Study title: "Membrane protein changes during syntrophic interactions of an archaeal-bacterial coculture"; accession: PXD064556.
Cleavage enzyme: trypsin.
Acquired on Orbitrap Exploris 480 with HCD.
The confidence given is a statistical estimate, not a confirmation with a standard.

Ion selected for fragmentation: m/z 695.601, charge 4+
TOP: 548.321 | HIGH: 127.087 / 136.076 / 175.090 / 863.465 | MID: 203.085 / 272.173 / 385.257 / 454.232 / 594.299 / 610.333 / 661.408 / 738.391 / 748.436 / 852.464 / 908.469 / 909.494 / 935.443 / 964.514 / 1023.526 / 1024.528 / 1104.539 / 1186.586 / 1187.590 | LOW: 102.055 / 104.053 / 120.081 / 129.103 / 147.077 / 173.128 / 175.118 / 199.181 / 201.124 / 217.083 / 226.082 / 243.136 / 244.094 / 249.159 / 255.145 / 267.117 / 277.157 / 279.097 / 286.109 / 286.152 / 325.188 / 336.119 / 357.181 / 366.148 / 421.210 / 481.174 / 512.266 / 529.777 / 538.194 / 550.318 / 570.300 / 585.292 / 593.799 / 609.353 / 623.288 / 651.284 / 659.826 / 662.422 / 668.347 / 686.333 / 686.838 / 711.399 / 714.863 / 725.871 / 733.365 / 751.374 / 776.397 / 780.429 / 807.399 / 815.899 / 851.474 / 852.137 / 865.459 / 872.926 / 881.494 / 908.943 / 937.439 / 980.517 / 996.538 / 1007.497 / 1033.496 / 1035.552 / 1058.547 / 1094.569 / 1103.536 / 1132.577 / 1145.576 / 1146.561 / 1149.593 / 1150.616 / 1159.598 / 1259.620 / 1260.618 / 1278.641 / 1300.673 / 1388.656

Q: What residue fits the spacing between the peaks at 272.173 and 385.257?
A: The separation is 113.084, consistent with leucine or isoleucine (L/I) at residue mass 113.084.

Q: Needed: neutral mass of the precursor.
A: Multiplying (m/z − 1.00728) by 4 gives a neutral mass of 2778.375 Da.

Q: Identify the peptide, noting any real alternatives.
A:
- AMYDGIQRPLNEIENATDSIYIPR (near certain)

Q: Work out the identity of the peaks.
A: 175.118 is y1, 272.173 is y2, 385.257 is y3, 548.321 is y4, 661.408 is y5, 748.436 is y6, 863.465 is y7, 964.514 is y8, 1035.552 is y9, 1149.593 is y10, 1278.641 is y11, 203.085 is b2, 366.148 is b3, 481.174 is b4, 538.194 is b5, 651.284 is b6, 935.443 is b8, 1145.576 is b10, 1259.620 is b11, 1388.656 is b12, 751.374 is b13++, 815.899 is b14++, 872.926 is b15++, 255.145 is y2-NH3, 1132.577 is y10-NH3, 1260.618 is y11-H2O, 686.333 is b12-NH3++, 807.399 is b14-NH3++, 175.090 is a2, 623.288 is a6, 173.128 is internal SI-CO, 201.124 is internal SI, 217.083 is internal TD, 226.082 is internal NE-H2O, 243.136 is internal EI, 244.094 is internal NE, 249.159 is internal IY-CO, 277.157 is internal IY, 279.097 is internal YD, 325.188 is internal PLN, 336.119 is internal YDG, 454.232 is internal PLNE, 102.055 is Imm-E, 104.053 is Imm-M, 136.076 is Imm-Y, 686.838 is b12-NH3++ M+1

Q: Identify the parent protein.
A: A-type ATP synthase subunit A (atpA, Q6LYE7, Methanococcus maripaludis), residues 82 to 105.

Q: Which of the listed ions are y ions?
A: y1, y2, y3, y4, y5, y6, y7, y8, y9, y10 and y11.

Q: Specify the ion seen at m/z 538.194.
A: The m/z 538.194 peak is b5, meaning the first 5 residues (AMYDG), charge 1+.